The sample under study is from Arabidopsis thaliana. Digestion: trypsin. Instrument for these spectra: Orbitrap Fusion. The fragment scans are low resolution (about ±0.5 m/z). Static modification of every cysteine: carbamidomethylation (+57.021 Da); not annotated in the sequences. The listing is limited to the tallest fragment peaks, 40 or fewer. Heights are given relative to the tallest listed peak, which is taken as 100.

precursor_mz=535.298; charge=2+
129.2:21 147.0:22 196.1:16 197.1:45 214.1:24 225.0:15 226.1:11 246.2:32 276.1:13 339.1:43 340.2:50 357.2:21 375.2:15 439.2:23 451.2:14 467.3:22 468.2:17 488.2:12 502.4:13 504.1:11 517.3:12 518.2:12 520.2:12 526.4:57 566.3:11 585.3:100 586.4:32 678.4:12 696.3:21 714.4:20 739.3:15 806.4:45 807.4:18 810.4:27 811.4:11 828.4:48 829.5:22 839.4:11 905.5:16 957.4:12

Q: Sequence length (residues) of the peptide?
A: 9 residues long.

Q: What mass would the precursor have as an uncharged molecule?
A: With 1.00728 as the proton mass, (m/z − 1.00728) × 2 = 1068.581 Da.

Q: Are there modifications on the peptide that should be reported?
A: Nope.

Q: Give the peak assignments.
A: 147.0 y1, 246.2 y2, 375.2 y3, 488.2 y4, 585.3 y5, 714.4 y6, 828.4 y7, 357.2 y3-H2O, 696.3 y6-H2O, 810.4 y7-H2O, 225.0 b2-NH3, 339.1 b3-NH3, 467.3 b4-H2O, 806.4 b7-H2O, 905.5 b8-H2O, 214.1 a2, 526.4 prec-H2O^2, 586.4 y5 M+1, 829.5 y7 M+1

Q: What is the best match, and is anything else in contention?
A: QLNEPIEVK, probability 99%